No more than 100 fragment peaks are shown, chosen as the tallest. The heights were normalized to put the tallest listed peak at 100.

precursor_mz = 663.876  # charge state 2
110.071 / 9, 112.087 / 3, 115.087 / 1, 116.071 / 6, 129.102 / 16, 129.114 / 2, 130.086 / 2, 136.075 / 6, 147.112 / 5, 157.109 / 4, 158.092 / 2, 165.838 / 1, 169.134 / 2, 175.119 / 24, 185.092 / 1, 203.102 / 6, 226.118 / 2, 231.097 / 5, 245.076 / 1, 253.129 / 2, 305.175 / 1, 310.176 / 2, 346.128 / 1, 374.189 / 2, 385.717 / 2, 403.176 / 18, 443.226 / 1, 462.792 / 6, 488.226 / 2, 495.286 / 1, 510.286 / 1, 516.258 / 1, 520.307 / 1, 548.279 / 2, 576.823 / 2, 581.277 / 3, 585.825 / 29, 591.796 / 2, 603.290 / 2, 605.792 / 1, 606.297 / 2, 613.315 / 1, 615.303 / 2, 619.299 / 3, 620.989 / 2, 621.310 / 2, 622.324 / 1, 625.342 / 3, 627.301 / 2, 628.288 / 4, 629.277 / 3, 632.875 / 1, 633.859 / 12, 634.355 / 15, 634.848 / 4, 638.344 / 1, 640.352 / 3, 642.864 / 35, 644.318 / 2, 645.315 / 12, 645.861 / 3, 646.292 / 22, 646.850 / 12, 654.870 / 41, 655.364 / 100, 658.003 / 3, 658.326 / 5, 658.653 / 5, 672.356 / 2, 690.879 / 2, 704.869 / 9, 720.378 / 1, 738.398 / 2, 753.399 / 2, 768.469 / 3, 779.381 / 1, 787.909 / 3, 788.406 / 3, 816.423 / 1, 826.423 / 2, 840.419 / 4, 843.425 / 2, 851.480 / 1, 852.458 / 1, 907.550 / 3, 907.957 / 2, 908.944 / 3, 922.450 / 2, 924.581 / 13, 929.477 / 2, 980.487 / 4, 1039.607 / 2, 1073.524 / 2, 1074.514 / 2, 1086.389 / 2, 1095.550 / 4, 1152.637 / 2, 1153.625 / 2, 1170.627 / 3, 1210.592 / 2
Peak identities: 175.119 (y1 +R), 924.581 (y8), 462.792 (y8++), 1039.607 (y9 +D), 520.307 (y9++), 1170.627 (y10 +M), 585.825 (y10++), 403.176 (b3 +RMD), 516.258 (b4 +I), 672.356 (b5 +R), 1152.637 (b10), 576.823 (b10++), 157.109 (y1-H2O), 158.092 (y1-NH3), 907.550 (y8-NH3), 1153.625 (y10-NH3), 129.114 (a1), 654.870 (parent-H2O++), 655.364 (parent-NH3++), 112.087 (Imm-R-NH3)
What it could be:
1) RMDIRPNLGVR	99%
Mods: none
Theoretical neutral mass: 1325.7350 Da
Backbone bonds with an ion: 6 of 10
Species: Akkermansia muciniphila
Order not shown by the fragments: P6-V10

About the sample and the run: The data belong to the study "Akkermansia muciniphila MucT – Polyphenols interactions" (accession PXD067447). Origin (species): Akkermansia muciniphila ATCC BAA-835. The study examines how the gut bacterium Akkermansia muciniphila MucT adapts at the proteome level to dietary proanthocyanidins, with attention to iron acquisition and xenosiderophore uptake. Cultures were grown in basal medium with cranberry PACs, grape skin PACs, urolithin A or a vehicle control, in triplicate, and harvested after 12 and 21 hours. Sample conditions: strain: MucT (ATCC BAA-835); material: cells; medium: basal medium; treatment: vehicle control; time: 21 h. Digested with trypsin. Acquired on Orbitrap Exploris 480 with HCD.